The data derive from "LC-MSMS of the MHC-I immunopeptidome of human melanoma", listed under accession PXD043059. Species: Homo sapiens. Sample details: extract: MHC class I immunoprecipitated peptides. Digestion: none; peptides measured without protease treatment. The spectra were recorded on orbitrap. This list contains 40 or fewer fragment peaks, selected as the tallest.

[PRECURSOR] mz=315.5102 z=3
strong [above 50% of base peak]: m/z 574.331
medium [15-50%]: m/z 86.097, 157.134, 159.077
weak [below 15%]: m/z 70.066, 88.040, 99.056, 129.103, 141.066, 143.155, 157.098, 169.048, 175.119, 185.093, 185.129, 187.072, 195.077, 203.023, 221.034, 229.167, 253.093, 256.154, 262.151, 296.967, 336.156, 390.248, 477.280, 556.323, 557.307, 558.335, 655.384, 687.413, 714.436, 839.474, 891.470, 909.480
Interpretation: DAAIPSKSR
Estimated confidence: high, 99%
Elemental formula: C39H69N13O14; Monoisotopic mass: 943.5087 Da; Matched intensity: 81%; Bond coverage: 7 of 8; Protein match: Chromatin assembly factor 1 subunit A (CHAF1A, Q13111); Residues: 789-797; Species: Homo sapiens; Measured neutral mass: 943.509 Da; Order not fixed by the main ion series: D1-A2
What each peak is: 175.119 y(1), 262.151 y(2), 390.248 y(3), 477.280 y(4), 574.331 y(5), 687.413 y(6), 187.072 b(2), 556.323 y(5)-H2O, 557.307 y(5)-NH3, 88.040 a(1), 159.077 a(2), 157.098 internal PS-CO, 157.134 internal AI-CO, 185.093 internal PS, 185.129 internal AI, 70.066 imm. P, 86.097 imm. L/I